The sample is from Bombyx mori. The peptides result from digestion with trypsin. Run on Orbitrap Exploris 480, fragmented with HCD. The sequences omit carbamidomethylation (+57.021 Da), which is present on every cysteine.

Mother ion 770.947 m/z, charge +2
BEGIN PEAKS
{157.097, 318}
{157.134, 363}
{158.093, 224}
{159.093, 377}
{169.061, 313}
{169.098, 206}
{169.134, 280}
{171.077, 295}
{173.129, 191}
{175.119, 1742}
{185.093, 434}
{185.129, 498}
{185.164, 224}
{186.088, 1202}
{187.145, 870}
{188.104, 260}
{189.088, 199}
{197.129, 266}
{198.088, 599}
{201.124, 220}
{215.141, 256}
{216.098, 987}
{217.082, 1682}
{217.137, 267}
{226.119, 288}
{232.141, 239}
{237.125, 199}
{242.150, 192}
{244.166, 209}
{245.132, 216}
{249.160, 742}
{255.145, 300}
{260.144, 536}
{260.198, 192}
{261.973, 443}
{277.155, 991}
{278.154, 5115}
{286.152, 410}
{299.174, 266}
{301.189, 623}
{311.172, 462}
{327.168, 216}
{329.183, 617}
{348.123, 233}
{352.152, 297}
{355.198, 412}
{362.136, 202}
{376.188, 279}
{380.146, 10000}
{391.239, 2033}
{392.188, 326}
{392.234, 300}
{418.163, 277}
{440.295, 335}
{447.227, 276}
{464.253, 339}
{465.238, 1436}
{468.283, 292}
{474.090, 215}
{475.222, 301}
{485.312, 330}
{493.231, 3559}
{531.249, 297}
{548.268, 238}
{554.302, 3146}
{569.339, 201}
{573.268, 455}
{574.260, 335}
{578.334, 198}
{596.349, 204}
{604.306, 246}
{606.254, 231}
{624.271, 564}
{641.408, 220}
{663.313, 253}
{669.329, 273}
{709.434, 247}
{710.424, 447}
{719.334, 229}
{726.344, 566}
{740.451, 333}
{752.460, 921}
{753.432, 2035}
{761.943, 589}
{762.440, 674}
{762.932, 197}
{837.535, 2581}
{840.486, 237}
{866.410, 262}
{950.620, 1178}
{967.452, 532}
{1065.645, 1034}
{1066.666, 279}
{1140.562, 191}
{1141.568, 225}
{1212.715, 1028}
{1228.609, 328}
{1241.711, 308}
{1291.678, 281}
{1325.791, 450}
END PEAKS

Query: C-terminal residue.
K (lysine).

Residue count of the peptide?
14 residues long.

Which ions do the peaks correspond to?
260.198: y2 +IK; 485.312: y5 +PGA; 641.408: y6 +R; 837.535: y8 +PV; 950.620: y9 +L; 1065.645: y10 +D; 1212.715: y11 +F; 1325.791: y12 +L; 216.098: b2 +QS; 329.183: b3 +L; 468.283: y5-NH3; 198.088: b2-H2O; 311.172: b3-H2O; 573.268: b5-H2O; 188.104: a2; 301.189: a3; 761.943: prec-H2O²⁺; 762.440: prec-NH3²⁺

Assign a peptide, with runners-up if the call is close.
QSLFDLPVRPGAIK
Assignment confidence: 0.99

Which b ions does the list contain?
b2 and b3.

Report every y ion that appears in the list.
y2, y5, y6, y8, y9, y10, y11 and y12.

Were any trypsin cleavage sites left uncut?
There are none.

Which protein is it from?
Apolipophorins (A0A8R2AHC4), residues 3138 to 3151; the same sequence is also encoded elsewhere (other genes: 2).